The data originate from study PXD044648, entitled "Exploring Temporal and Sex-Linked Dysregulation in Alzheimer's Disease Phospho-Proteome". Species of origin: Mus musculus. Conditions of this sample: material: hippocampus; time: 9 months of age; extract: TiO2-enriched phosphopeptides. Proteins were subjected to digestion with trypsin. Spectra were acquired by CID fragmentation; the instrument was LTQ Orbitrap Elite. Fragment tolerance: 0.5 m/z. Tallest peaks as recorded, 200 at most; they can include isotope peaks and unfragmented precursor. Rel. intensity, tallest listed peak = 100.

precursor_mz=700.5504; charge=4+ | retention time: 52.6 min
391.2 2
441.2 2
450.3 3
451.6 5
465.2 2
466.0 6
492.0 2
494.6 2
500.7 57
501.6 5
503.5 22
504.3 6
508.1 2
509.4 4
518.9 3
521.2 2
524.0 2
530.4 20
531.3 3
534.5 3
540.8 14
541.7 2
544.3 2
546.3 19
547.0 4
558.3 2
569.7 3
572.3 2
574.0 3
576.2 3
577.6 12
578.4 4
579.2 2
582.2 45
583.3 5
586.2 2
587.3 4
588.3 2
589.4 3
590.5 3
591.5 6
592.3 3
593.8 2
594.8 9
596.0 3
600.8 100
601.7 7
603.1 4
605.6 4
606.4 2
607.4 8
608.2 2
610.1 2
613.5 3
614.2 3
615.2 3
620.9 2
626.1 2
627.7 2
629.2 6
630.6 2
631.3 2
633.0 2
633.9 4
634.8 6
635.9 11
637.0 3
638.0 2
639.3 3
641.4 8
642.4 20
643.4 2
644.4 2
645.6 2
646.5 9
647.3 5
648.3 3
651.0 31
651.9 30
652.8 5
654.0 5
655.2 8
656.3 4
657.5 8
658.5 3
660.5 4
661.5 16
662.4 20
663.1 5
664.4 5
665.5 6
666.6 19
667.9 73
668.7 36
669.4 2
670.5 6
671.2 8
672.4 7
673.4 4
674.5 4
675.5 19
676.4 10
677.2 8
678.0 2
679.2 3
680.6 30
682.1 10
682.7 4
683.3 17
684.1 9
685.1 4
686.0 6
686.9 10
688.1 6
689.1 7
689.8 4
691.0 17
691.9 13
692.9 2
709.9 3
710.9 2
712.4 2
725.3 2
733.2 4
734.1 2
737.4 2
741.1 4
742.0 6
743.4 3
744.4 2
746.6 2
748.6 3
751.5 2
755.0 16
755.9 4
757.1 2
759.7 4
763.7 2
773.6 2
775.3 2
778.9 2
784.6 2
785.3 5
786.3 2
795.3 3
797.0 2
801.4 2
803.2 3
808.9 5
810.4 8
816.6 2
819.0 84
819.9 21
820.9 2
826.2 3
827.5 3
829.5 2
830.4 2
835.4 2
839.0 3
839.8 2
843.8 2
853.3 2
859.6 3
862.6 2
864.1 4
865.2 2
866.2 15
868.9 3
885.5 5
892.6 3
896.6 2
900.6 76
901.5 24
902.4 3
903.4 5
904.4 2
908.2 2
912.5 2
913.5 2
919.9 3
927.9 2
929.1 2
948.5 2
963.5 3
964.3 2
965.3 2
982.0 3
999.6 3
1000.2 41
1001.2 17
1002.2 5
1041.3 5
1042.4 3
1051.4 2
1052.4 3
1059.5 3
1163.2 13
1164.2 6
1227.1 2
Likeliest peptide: AGIPQHHPPM(ox)AQNLQYPDDS(ph)DDEK
How sure: 0.90
Next best: nothing close
Formula: C115H172N33O45PS; Precursor mass error: +2.9 ppm; Intensity explained: 31%; Bonds covered: 4 of 23; Species: Mus musculus; Order taken from the database: A1-A11, Q12-L14, P17-K24
Peak identities:
- 1000.2: y8
- 500.7: y8 2+
- 1163.2: y9
- 582.2: y9 2+
- 646.5: y10 2+
- 577.6: b11 2+
- 755.0: b14 2+
- 819.0: b15 2+
- 900.6: b16 2+
- 600.8: b16 3+
- 1001.2: y8 M+1
- 1164.2: y9 M+1